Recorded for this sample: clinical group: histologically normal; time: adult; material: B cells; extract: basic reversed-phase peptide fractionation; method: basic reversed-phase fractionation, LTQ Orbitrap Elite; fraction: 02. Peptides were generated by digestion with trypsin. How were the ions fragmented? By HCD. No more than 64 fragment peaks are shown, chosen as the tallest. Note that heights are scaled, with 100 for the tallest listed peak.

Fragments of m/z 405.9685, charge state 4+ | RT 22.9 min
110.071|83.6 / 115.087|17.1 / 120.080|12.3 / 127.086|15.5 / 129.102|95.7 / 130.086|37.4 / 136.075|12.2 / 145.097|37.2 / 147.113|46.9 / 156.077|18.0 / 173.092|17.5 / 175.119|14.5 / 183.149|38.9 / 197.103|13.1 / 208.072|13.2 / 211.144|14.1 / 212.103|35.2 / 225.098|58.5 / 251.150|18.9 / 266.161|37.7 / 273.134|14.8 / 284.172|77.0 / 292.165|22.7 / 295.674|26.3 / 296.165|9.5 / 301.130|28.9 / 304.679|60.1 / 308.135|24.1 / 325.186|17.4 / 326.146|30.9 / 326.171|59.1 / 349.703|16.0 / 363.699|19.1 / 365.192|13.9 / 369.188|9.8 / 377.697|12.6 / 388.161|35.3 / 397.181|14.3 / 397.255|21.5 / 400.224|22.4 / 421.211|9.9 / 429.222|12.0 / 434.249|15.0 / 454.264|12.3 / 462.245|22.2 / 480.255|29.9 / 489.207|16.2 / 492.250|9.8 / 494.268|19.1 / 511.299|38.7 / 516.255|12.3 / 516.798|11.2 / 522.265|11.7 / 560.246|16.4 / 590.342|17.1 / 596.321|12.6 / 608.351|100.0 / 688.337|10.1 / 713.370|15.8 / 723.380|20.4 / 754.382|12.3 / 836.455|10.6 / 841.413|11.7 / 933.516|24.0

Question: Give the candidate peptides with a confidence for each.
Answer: ATSHYKPLDPNIHK [0.99]

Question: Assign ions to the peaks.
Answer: 110.071 is Imm-H; 129.102 is y1-H2O; 130.086 is y1-NH3; 136.075 is Imm-Y; 145.097 is a2; 147.113 is y1; 173.092 is b2; 183.149 is internal PL-CO; 197.103 is internal SH-CO; 211.144 is internal PL; 212.103 is internal PN; 225.098 is internal SH; 251.150 is internal IH; 266.161 is y2-H2O; 273.134 is internal HY-CO; 284.172 is y2; 292.165 is internal YK; 296.165 is y5-NH3++; 301.130 is internal HY; 304.679 is y5++; 308.135 is internal TSH-H2O; 325.186 is internal PNI; 326.146 is internal TSH; 326.171 is internal PLD; 365.192 is internal NIH; 369.188 is a4; 388.161 is internal SHY; 397.181 is b4; 397.255 is y3; 429.222 is internal HYK; 454.264 is internal KPLD; 462.245 is internal PNIH; 489.207 is internal TSHY; 492.250 is b13+++; 494.268 is y4-NH3; 511.299 is y4; 516.255 is internal SHYK; 560.246 is b5; 608.351 is y5; 688.337 is b6; 723.380 is y6; 836.455 is y7; 933.516 is y8

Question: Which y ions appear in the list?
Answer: y1, y2, y3, y4, y5, y6, y7 and y8.

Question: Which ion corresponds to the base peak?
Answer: Assignment for m/z 608.351: y5, i.e. the last 5 residues (PNIHK), charge 1+.

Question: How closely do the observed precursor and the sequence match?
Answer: Error in ppm: +1.8 (calculated m/z 405.9678).